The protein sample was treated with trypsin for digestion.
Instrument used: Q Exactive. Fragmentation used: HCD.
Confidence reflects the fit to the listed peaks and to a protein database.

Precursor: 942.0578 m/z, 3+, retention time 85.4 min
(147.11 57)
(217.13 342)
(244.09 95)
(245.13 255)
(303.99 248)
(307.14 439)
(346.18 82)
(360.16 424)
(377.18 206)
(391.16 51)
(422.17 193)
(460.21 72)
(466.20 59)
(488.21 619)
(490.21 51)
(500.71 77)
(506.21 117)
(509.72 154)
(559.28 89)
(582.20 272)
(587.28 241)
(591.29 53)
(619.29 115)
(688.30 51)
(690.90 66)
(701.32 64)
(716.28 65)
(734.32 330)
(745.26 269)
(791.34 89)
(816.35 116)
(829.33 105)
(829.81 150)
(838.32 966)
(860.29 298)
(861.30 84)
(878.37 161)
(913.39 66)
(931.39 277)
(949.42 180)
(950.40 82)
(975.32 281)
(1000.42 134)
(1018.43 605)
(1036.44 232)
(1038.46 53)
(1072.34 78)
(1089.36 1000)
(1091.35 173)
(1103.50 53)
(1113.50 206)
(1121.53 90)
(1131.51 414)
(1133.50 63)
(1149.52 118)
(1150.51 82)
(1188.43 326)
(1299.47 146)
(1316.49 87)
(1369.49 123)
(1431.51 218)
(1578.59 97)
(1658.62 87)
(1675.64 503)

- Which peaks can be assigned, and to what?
  y1 = 147.11 | y2 = 307.14 | y3 = 422.17 | y4 = 582.20 | y5 = 745.26 | y6 = 860.29 | y7 = 975.32 | y8 = 1089.36 | y9 = 1188.43 | y10 = 1316.49 | y11 = 1431.51 | y12 = 1578.59 | y13 = 1675.64 | y13 2+ = 838.32 | b2 = 245.13 | b3 = 346.18 | b4 = 506.21 | b5 = 619.29 | b6 = 734.32 | b7 = 791.34 | b8 = 878.37 | b9 = 949.42 | b10 = 1036.44 | b11 = 1149.52 | y8-NH3 = 1072.34 | y13-NH3 = 1658.62 | y13-NH3 2+ = 829.81 | b9-H2O = 931.39 | b10-H2O = 1018.43 | b11-H2O = 1131.51 | a2 = 217.13 | a5 = 591.29 | a11 = 1121.53 | internal DQ = 244.09 | internal PFD = 360.16 | internal FDQ = 391.16 | internal PFDQ = 488.21 | internal PFDQV = 587.28

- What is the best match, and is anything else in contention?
  #1 PFTC[+57.0215]LDGSASIPFDQVNDDYC[+57.0215]DC[+57.0215]K - 0.99

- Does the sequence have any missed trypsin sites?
  None present.

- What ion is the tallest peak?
  That's y8 at m/z 1089.36, in other words the last 8 residues (NDDYCDCK), charge 1+.

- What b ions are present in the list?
  b2, b3, b4, b5, b6, b7, b8, b9, b10 and b11.

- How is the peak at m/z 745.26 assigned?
  The m/z 745.26 peak is y5, meaning the last 5 residues (YCDCK), charge 1+.